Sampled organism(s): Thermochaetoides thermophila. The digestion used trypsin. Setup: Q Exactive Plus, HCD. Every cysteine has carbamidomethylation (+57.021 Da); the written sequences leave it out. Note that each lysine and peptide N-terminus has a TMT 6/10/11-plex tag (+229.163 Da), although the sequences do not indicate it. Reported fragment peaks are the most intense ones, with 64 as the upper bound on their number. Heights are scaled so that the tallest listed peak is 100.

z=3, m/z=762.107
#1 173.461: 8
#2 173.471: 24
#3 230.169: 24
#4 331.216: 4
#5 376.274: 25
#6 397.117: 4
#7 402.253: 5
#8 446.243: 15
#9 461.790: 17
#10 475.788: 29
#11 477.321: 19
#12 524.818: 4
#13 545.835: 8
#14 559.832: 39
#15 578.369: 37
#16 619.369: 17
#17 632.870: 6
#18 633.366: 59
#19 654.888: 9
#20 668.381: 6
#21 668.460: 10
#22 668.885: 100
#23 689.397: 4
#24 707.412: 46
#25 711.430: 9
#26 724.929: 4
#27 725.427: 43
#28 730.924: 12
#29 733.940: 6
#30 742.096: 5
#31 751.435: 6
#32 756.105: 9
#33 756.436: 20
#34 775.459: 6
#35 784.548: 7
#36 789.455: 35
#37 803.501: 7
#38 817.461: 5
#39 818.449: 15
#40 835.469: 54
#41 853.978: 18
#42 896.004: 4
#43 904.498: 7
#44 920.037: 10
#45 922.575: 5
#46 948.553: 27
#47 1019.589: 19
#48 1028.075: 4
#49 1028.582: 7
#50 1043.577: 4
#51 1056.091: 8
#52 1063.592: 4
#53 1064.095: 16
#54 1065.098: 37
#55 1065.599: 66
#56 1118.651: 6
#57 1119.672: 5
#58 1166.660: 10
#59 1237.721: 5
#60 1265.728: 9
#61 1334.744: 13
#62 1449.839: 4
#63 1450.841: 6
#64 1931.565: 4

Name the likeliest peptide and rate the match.
#1 TDKFPAFAIQETTK (0.99)

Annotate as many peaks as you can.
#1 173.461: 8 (?)
#2 173.471: 24 (?)
#3 230.169: 24 (cleaved tag)
#4 331.216: 4 (b1)
#5 376.274: 25 (y1)
#6 397.117: 4 (?)
#7 402.253: 5 (b3++)
#8 446.243: 15 (b2)
#9 461.790: 17 (?)
#10 475.788: 29 (b4++)
#11 477.321: 19 (y2)
#12 524.818: 4 (?)
#13 545.835: 8 (?)
#14 559.832: 39 (b6++)
#15 578.369: 37 (y3)
#16 619.369: 17 (?)
#17 632.870: 6 (?)
#18 633.366: 59 (b7++)
#19 654.888: 9 (?)
#20 668.381: 6 (?)
#21 668.460: 10 (?)
#22 668.885: 100 (b8++)
#23 689.397: 4 (y4-H2O)
#24 707.412: 46 (y4)
#25 711.430: 9 (?)
#26 724.929: 4 (?)
#27 725.427: 43 (b9++)
#28 730.924: 12 (?)
#29 733.940: 6 (?)
#30 742.096: 5 (?)
#31 751.435: 6 (?)
#32 756.105: 9 (parent-H2O+++)
#33 756.436: 20 (parent-NH3+++)
#34 775.459: 6 (?)
#35 784.548: 7 (?)
#36 789.455: 35 (b10++)
#37 803.501: 7 (b3)
#38 817.461: 5 (y5-H2O)
#39 818.449: 15 (y5-NH3)
#40 835.469: 54 (y5)
#41 853.978: 18 (b11++)
#42 896.004: 4 (?)
#43 904.498: 7 (b12++)
#44 920.037: 10 (y12++)
#45 922.575: 5 (?)
#46 948.553: 27 (y6)
#47 1019.589: 19 (y7)
#48 1028.075: 4 (?)
#49 1028.582: 7 (?)
#50 1043.577: 4 (?)
#51 1056.091: 8 (?)
#52 1063.592: 4 (?)
#53 1064.095: 16 (?)
#54 1065.098: 37 (?)
#55 1065.599: 66 (?)
#56 1118.651: 6 (b6)
#57 1119.672: 5 (?)
#58 1166.660: 10 (y8)
#59 1237.721: 5 (?)
#60 1265.728: 9 (b7)
#61 1334.744: 13 (y10)
#62 1449.839: 4 (b9)
#63 1450.841: 6 (b9 M+1)
#64 1931.565: 4 (?)

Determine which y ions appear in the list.
y1, y2, y3, y4, y5, y6, y7, y8, y10 and y12.

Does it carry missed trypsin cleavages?
1, namely after K3.

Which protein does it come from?
Protein disulfide-isomerase (CTHT_0067360, G0SGS2, Chaetomium thermophilum), residues 298 to 311.

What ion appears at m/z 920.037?
m/z 920.037 = y12++; the last 12 residues (KFPAFAIQETTK), charge 2+.